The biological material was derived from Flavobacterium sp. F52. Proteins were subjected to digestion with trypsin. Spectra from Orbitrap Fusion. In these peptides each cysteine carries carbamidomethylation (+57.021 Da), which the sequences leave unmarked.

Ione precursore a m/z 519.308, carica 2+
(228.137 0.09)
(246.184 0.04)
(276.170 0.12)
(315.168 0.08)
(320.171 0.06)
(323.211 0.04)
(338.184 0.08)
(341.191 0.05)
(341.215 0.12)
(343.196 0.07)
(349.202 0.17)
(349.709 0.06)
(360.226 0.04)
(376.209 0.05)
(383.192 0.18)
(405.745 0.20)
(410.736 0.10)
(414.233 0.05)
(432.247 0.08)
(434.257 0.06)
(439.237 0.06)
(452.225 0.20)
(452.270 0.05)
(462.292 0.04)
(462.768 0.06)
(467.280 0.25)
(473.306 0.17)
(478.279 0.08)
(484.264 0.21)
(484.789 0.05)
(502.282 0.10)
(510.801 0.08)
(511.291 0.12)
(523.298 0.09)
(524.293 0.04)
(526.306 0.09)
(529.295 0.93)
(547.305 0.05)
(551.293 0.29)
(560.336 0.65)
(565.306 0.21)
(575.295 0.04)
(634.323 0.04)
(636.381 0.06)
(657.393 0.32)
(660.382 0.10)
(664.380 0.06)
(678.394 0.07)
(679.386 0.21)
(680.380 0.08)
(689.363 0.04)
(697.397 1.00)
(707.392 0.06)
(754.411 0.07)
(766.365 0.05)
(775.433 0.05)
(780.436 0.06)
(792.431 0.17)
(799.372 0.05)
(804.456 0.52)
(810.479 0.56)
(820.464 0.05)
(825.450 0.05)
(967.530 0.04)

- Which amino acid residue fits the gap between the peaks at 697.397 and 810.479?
  Peak-to-peak difference 113.082; matches leucine or isoleucine (L/I), residue mass 113.084.

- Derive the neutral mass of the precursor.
  Neutral mass = 2 × (m/z − 1.00728) = 1036.601 Da.

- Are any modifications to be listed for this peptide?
  Modifications to report: none.

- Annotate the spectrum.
  246.184: y2 +VK, 360.226: y3 +N, 473.306: y4 +L, 560.336: y5 +S, 697.397: y6 +H, 349.202: y6^2, 810.479: y7 +L, 405.745: y7^2, 462.292: y8^2 +L, 228.137: b2 +NL, 341.215: b3 +L, 478.279: b4 +H, 565.306: b5 +S, 678.394: b6 +L, 792.431: b7 +N, 343.196: y3-17, 679.386: y6-18, 680.380: y6-17, 323.211: b3-18, 547.305: b5-18, 660.382: b6-18, 510.801: prec-17^2, 315.168: internal-SLN, 320.171: internal-LHS-18, 338.184: internal-LHS, 414.233: internal-SLNV, 452.225: internal-HSLN

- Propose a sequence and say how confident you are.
  1) NLLHSLNVK, 99%

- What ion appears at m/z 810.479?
  m/z 810.479 represents y7, namely the last 7 residues (LHSLNVK), charge 1+.

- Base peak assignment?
  m/z 697.397 is y6: the last 6 residues (HSLNVK), charge 1+.

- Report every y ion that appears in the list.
  y2, y3, y4, y5, y6, y7 and y8.

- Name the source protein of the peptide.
  Maltose O-acetyltransferase (maa, A0AAC9D3E5, Flavobacterium anhuiense), residues 30 to 38; the same sequence is also encoded elsewhere (other genes: 2).